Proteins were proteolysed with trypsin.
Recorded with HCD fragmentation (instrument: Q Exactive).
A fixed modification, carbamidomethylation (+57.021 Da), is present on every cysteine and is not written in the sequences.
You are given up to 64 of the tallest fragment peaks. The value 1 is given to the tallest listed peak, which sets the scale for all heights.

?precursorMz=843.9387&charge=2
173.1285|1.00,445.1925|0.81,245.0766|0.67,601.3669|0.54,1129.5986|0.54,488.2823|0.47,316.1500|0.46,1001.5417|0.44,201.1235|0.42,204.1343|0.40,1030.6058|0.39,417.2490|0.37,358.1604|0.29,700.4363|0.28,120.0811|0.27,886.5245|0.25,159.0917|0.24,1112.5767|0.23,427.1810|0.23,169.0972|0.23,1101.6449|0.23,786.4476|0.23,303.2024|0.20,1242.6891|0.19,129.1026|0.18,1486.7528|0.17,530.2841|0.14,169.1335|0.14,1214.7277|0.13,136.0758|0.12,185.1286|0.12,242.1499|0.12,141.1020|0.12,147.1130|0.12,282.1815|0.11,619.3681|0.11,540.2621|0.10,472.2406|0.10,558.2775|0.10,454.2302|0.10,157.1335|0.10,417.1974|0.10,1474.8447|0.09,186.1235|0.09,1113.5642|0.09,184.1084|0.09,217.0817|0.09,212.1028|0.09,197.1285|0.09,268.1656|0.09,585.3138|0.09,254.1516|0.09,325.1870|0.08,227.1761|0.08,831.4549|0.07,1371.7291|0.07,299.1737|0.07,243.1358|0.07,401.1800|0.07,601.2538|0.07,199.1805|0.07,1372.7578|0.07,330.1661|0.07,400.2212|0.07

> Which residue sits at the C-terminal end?
K, lysine.

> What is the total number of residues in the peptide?
The peptide has 15 residues.

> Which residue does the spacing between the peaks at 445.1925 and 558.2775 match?
Between the peaks lies a gap of 113.0850, matching leucine or isoleucine (L/I), for which the residue mass is 113.0841.

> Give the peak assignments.
147.11 → y1 +K
204.13 → y2 +G
303.20 → y3 +V
417.25 → y4 +N
488.28 → y5 +A
601.37 → y6 +L
700.44 → y7 +V
1001.54 → y9 +DW
1129.60 → y10 +Q
1242.69 → y11 +I
1371.73 → y12 +E
1486.75 → y13 +D
201.12 → b2 +SI
316.15 → b3 +D
445.19 → b4 +E
558.28 → b5 +I
129.10 → y1-H2O
186.12 → y2-H2O
400.22 → y4-NH3
1112.58 → y10-NH3
427.18 → b4-H2O
540.26 → b5-H2O
173.13 → a2
417.20 → a4
530.28 → a5
217.08 → DE-CO internal
242.15 → IQ internal
243.14 → EI internal
245.08 → DE internal
299.17 → LAN internal
358.16 → IDE internal
401.18 → DWV internal
159.09 → imm(W)

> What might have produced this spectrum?
#1 SIDEIQDWVLANVGK, probability 0.99
Probably co-isolated: ALESAIAPIVIFATNR (2+, m/z 843.48): b2 185.13, b5 472.24, y9 1030.61, y10 1101.64, y11 1214.73